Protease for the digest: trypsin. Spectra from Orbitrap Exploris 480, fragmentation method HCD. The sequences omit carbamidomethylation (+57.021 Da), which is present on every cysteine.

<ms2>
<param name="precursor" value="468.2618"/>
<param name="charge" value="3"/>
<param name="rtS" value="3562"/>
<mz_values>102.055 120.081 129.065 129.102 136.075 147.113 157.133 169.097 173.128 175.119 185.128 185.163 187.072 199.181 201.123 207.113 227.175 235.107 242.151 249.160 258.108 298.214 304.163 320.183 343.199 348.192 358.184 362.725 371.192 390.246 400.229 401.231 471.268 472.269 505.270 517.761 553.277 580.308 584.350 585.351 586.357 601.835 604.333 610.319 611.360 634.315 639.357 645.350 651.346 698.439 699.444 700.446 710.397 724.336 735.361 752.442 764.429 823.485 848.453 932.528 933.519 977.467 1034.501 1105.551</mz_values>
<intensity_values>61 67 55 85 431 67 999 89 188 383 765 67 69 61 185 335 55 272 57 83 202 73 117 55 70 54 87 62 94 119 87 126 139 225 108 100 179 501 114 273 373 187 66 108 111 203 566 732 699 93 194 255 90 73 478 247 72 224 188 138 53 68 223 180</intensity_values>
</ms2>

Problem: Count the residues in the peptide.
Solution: It contains 12 residues.

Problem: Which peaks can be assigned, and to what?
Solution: 102.055 immonium E; 136.075 immonium Y; 173.128 a2; 175.119 y1; 201.123 b2; 298.214 int. IAL; 304.163 y2; 320.183 b6^2; 348.192 int. ALY; 358.184 int. SNR; 471.268 b4; 580.308 y4; 601.835 y10^2; 611.360 a6; 634.315 y5-NH3; 639.357 b6; 645.350 y11^2; 651.346 y5; 752.442 b7; 764.429 y6; 823.485 b8; 932.528 y8

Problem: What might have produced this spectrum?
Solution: LSNRPAIALYER
Assignment confidence: 99%

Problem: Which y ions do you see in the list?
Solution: y1, y2, y4, y5, y6, y8, y10 and y11.

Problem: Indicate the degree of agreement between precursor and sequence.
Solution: Referenced to the computed m/z of 468.2649, the error is -6.6 ppm.